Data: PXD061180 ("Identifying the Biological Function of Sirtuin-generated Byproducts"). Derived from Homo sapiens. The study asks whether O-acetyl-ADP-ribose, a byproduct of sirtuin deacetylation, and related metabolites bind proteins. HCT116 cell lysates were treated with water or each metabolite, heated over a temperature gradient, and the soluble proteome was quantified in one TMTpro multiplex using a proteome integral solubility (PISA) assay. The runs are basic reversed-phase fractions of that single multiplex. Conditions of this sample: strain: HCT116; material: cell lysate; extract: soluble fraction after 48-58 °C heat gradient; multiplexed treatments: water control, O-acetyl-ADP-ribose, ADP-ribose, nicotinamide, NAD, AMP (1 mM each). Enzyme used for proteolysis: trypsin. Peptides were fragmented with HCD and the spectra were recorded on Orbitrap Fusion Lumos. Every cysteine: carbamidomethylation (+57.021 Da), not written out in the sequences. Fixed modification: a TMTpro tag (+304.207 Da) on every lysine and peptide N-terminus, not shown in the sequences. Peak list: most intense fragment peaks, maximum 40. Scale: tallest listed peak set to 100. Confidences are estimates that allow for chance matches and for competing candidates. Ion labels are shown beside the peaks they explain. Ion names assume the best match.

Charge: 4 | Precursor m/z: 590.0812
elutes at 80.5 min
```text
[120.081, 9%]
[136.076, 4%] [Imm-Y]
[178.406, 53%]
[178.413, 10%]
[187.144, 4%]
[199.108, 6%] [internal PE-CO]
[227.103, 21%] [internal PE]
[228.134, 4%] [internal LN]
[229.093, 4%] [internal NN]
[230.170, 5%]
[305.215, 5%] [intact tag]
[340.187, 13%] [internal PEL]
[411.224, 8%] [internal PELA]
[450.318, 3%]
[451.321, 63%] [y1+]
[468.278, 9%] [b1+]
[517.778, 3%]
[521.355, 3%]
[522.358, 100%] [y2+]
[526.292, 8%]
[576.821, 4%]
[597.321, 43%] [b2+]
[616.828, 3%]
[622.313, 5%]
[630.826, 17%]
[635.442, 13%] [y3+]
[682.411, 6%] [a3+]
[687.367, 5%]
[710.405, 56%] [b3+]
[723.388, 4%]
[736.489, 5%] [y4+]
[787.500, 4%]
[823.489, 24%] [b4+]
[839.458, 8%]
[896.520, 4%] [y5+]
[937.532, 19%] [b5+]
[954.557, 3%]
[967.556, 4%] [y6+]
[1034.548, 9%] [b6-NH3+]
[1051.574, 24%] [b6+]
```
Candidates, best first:
1. YEILNNPELACTLAK	firm, 99%
Modifications: only the fixed ones
Error: -0.0 ppm
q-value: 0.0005
Specificity: one end was not made by the enzyme
Stretches of unproven order: P7-L9